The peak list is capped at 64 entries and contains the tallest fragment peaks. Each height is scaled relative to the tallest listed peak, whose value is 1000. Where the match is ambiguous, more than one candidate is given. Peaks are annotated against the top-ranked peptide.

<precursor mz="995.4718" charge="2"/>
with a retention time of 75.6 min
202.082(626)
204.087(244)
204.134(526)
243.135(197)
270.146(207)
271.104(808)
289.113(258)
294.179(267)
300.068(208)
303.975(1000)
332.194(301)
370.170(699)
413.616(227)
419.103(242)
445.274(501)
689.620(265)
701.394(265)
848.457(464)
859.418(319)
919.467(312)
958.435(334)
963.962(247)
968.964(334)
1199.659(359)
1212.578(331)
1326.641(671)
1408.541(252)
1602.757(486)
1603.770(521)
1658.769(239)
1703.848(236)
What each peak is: 271.10 (b3-H2O); 370.17 (b4-H2O); 1326.64 (y11); 202.08 (b2); 204.13 (y2); 1603.77 (y13 isotope); 445.27 (y4); 1602.76 (y13); 848.46 (y7); 1212.58 (y10); 332.19 (y3); 701.39 (y6); 289.11 (b3); 1658.77 (b14)
Candidates:
- NSSVFENSNYFQQLQGK (high, 99%)
Calculated mass: 1988.9228 Da
Precursor mass error: +3.1 ppm

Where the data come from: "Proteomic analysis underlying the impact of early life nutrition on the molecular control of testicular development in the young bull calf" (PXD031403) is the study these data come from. In terms of species, the sample is from Bos taurus. The sample: material: testes parenchyma. Proteolysis was carried out with trypsin. Run on Q Exactive, fragmented with HCD.